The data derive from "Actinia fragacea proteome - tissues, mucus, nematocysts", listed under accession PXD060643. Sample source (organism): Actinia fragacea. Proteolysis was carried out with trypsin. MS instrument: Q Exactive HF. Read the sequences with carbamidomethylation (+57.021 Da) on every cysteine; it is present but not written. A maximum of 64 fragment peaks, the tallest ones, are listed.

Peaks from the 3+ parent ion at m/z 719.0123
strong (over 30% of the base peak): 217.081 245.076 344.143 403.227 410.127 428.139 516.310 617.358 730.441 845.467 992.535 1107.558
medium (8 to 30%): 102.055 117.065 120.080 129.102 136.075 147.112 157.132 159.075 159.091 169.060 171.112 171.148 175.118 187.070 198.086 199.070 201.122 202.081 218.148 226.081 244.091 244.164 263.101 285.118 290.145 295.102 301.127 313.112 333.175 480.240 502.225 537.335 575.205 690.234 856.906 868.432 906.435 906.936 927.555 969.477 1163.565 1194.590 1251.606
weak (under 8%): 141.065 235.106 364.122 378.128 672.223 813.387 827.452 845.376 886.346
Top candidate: DEVVSSDFIGHTTSSIFDAK (high)
Mods: none | Theoretical neutral mass: 2154.0117 Da | Matched intensity: 29% | Bonds covered: 11 of 19 | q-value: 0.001 | Observed mass: 2154.015 Da | Peptide ends: one end was not made by the enzyme | Order not shown by the fragments: D1-E2, S6-I9, G10-H11, T13-I16
Explained peaks:
147.112: y1 +K
218.148: y2 +A
333.175: y3 +D
480.240: y4 +F
868.432: y8
969.477: y9 +T
1163.565: y11 +GH
813.387: y15++
856.906: y16++ +S
906.435: y17++ +V
245.076: b2 +DE
344.143: b3 +V
129.102: y1-H2O
201.122: y2-NH3
217.081: a2
102.055: immonium E
120.080: immonium F
906.936: y17++ M+1